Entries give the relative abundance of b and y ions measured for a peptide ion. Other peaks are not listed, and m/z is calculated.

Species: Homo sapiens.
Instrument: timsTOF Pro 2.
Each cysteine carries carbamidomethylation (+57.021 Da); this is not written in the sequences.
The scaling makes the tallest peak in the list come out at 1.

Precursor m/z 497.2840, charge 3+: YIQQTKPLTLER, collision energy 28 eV
304.1616;0.65 = y2|364.7187;0.37 = y6++|405.2133;0.24 = b3|417.2456;0.30 = y3
428.7662;0.25 = y7++|518.2933;0.32 = y4|543.3193;0.91 = y9++|607.3486;0.38 = y10++
631.3774;0.21 = y5|634.3195;0.23 = b5|663.8906;0.46 = y11++|728.4301;1.00 = y6
762.4145;0.16 = b6|856.5251;0.22 = y7|957.5728;0.31 = y8|1085.6313;0.04 = y9

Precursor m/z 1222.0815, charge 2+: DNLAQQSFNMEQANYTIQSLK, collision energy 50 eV
230.0771;0.36 = b2|343.1612;0.10 = b3|347.2289;0.28 = y3|414.1983;0.37 = b4
475.2875;0.73 = y4|542.2569;0.70 = b5|588.3715;0.25 = y5|670.3155;1.00 = b6
689.4192;0.56 = y6|757.3475;0.32 = b7|852.4825;0.29 = y7|904.4159;0.25 = b8
966.5255;0.26 = y8|1018.4589;0.25 = b9|1037.5626;0.27 = y9|1149.4994;0.19 = b10
1165.6212;0.87 = y10|1278.5419;0.13 = b11|1294.6638;0.24 = y11|1425.7042;0.25 = y12
1477.6376;0.27 = b13|1539.7472;0.28 = y13|1686.8156;0.22 = y14

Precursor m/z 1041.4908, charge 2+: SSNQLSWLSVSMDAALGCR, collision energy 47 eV
392.1711;0.52 = y3|417.1729;0.34 = b4|505.2551;0.47 = y4|530.2569;0.57 = b5
576.2922;0.11 = y5|617.2889;0.56 = b6|647.3293;0.56 = y6|762.3563;1.00 = y7
803.3682;0.38 = b7|893.3968;0.30 = y8|916.4523;0.63 = b8|980.4288;0.52 = y9
1003.4843;0.19 = b9|1079.4972;0.41 = y10|1102.5527;0.29 = b10|1166.5293;0.43 = y11
1279.6133;0.72 = y12|1320.6252;0.19 = b12|1552.7246;0.38 = y14

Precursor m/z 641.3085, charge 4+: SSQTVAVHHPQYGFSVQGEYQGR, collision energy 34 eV
232.1404;0.44 = y2|303.1299;0.33 = b3|360.1990;0.96 = y3|404.1776;0.29 = b4
419.1961;0.59 = y7++|503.2460;0.29 = b5|523.2623;0.19 = y4|574.2831;0.18 = b6
586.7940;0.32 = b11++|652.3049;0.49 = y5|668.3256;0.60 = b12++|696.8364;0.84 = b13++
709.3264;0.78 = y6|770.3706;0.33 = b14++|810.4105;0.09 = b8|813.8866;1.00 = b15++
837.3849;0.32 = y7|863.4208;0.29 = b16++|947.4694;0.13 = b9|1023.4854;0.23 = y9
1172.5807;0.34 = b11|1626.7660;0.10 = b15

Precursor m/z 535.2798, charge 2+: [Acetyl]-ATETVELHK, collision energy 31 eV
284.1717;0.36 = y2|344.1452;0.46 = b3|397.2558;0.46 = y3|526.2984;0.34 = y4
544.2613;0.40 = b5|625.3668;0.20 = y5|673.3039;0.04 = b6|726.4145;1.00 = y6
786.3880;0.04 = b7|855.4570;0.48 = y7|923.4469;0.10 = b8|956.5048;0.31 = y8

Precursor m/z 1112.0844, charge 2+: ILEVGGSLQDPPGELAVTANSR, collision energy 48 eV
376.1939;0.42 = y3|447.2310;0.41 = y4|455.2864;0.40 = b4|512.3079;0.30 = b5
548.2787;0.86 = y5|569.3293;0.35 = b6|647.3471;0.12 = y6|656.3614;0.35 = b7
718.3842;0.54 = y7|769.4454;1.00 = b8|831.4683;0.35 = y8|897.5040;0.14 = b9
960.5109;0.35 = y9|1012.5309;0.83 = b10|1109.5837;0.27 = b11|1114.5851;0.53 = y11
1211.6378;0.51 = y12|1326.6648;0.13 = y13|1392.7006;0.06 = b14|1454.7234;0.13 = y14
1654.8395;0.05 = y16

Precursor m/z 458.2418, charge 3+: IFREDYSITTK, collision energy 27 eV
248.1605;0.81 = y2|349.2082;0.37 = y3|462.2922;0.74 = y4|549.3243;0.96 = y5
556.7828;0.64 = y9++|630.3170;1.00 = y10++|661.3304;0.73 = b5|712.3876;0.60 = y6
824.3937;0.69 = b6|911.4258;0.51 = b7

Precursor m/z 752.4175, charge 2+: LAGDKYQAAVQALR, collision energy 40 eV
242.1499;0.56 = b3|357.1768;0.72 = b4|487.2987;0.57 = y4|586.3671;0.50 = y5
648.3351;0.31 = b6|657.4042;1.00 = y6|728.4413;0.37 = y7|776.3937;0.40 = b7
847.4308;0.49 = b8|856.4999;0.57 = y8|1019.5632;0.34 = y9|1319.7067;0.06 = y12

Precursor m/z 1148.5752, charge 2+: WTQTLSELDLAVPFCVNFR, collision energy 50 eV
416.1928;0.26 = b3|436.2303;0.28 = y3|517.2405;0.22 = b4|535.2987;0.16 = y4
630.3246;0.36 = b5|717.3566;0.13 = b6|842.3978;0.08 = y6|846.3992;0.24 = b7
939.4506;1.00 = y7|1038.5189;0.25 = y8|1074.5103;0.08 = b9|1109.5560;0.14 = y9
1187.5942;0.15 = b10|1222.6401;0.26 = y10|1258.6313;0.35 = b11|1337.6671;0.26 = y11
1357.6998;0.21 = b12|1454.7526;0.20 = b13|1666.8258;0.19 = y14

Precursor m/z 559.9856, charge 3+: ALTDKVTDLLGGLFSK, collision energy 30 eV
479.2662;0.53 = b9++|494.2973;0.39 = y4|551.3188;0.60 = y5|608.3402;0.42 = y6
628.3665;0.95 = b6|721.4243;1.00 = y7|747.4141;0.66 = y14++|834.5084;0.70 = y8
844.4411;0.64 = b8|949.5353;0.65 = y9|957.5251;0.60 = b9|1050.5830;0.33 = y10

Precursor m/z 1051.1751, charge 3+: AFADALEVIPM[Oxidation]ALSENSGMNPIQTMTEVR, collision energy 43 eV
476.2140;0.33 = b5|504.2776;0.91 = y4|537.7842;0.55 = y9++|589.2980;0.27 = b6
594.8057;1.00 = y10++|660.3259;0.48 = y11++|718.3406;0.52 = b7|736.3658;0.31 = y6
817.4091;0.67 = b8|864.4244;0.43 = y7|930.4931;0.36 = b9|1074.5612;0.28 = y9
1111.5161;0.73 = y20++|1168.0582;0.50 = y21++|1188.6041;0.55 = y10